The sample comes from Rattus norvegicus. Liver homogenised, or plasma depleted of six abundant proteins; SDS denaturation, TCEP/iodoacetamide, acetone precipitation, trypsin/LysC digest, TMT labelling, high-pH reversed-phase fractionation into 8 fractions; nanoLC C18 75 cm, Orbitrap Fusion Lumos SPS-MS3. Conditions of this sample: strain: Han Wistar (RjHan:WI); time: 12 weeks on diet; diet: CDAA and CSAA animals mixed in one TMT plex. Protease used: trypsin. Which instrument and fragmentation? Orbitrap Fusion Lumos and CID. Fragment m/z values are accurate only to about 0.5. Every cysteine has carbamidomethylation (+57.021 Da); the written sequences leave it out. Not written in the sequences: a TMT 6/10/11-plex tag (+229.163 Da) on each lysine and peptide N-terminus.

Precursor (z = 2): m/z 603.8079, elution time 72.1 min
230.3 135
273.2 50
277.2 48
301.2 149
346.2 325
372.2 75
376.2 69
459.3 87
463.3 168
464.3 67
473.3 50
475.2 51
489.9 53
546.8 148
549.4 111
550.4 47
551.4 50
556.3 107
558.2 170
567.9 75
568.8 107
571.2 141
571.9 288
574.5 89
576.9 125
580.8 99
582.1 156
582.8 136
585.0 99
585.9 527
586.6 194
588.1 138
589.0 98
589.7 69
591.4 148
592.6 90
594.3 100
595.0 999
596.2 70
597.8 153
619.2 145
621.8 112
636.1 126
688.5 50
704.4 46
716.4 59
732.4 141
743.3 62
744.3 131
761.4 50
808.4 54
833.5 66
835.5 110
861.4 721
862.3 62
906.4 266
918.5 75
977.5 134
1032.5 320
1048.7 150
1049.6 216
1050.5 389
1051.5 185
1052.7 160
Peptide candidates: {"AASCLEGNR": "99%"}
Monoisotopic mass: 1205.6026 Da
Error: -1.1 ppm
Intensity explained: 38%
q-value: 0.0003
Peaks accounted for:
ion	m/z
a(1)+	273.2
b(1)+	301.2
y(3)+	346.2
b(2)+	372.2
b(3)+	459.3
y(4)+	475.2
prec-H2O++	595.0
b(4)+	619.2
a(5)+	704.4
b(5)+	732.4
a(6)+	833.5
y(7)+	835.5
b(6)+	861.4
b(6)+ iso1	862.3
y(8)+	906.4
b(7)+	918.5
b(8)+	1032.5